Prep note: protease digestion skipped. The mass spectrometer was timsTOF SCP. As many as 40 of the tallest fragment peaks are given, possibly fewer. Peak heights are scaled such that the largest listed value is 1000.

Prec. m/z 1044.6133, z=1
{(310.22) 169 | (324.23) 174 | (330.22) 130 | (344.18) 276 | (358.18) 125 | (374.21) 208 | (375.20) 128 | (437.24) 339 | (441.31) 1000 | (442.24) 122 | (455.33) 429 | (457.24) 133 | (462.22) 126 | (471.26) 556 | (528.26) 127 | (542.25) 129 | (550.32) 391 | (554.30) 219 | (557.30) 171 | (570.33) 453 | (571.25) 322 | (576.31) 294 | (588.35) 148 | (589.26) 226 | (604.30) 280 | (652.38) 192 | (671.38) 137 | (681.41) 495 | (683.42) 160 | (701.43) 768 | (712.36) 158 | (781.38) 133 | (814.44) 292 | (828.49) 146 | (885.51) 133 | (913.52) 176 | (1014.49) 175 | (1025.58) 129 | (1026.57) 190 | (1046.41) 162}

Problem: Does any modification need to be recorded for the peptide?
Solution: No, nothing to report.

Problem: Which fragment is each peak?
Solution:
310.22	internal-PLV
344.18	b3
358.18	internal-PYP
374.21	internal-YPL
441.31	y4
471.26	internal-PYPL
570.33	internal-PYPLV
576.31	a5
604.30	b5
701.43	y6
814.44	b7
885.51	a8
913.52	b8

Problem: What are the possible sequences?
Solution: TLEPYPLVI - probable / TIENSRIVL - outside chance
Different peptides fit this precursor.

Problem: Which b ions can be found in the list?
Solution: b3, b5, b7 and b8.

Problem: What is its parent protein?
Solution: Gamma-glutamylaminecyclotransferase (GGACT, Q9BVM4), residues 36 to 44.

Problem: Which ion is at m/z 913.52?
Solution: m/z 913.52 is due to b8, that is, the first 8 residues (TLEPYPLV), charge 1+.